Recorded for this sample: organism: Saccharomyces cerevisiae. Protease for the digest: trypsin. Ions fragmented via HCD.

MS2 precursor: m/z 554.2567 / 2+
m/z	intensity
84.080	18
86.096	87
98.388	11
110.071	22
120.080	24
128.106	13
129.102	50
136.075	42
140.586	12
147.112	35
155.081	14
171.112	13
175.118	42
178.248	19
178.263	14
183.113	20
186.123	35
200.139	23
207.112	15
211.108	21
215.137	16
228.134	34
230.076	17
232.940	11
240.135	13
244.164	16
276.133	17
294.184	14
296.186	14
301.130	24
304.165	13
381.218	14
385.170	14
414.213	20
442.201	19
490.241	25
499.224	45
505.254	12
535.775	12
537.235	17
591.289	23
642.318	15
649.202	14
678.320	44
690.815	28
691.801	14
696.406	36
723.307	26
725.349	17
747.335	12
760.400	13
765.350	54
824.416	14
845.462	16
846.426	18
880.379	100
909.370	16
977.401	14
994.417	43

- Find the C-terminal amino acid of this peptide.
  R (arginine).

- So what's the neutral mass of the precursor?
  The calculation (m/z − 1.00728) × 2 returns 1106.499 Da.

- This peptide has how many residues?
  9 residues long.

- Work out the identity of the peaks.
  175.12 (y1 +R), 304.17 (y2 +E), 490.24 (y3 +W), 591.29 (y4 +T), 678.32 (y5 +S), 765.35 (y6 +S), 880.38 (y7 +D), 994.42 (y8 +N), 228.13 (b2 +LN), 747.34 (y6-H2O), 977.40 (y8-NH3), 211.11 (b2-NH3), 200.14 (a2), 230.08 (int(ND)), 86.10 (L/I immonium)

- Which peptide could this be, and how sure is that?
  #1 LNDSSTWER (prob. 99%)

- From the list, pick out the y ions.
  y1, y2, y3, y4, y5, y6, y7 and y8.

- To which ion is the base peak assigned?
  The m/z 880.379 peak is y7, meaning the last 7 residues (DSSTWER), charge 1+.

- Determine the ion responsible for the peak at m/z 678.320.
  The ion y5 gives the peak at m/z 678.320; it corresponds to the last 5 residues (STWER), charge 1+.

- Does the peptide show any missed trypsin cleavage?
  Zero.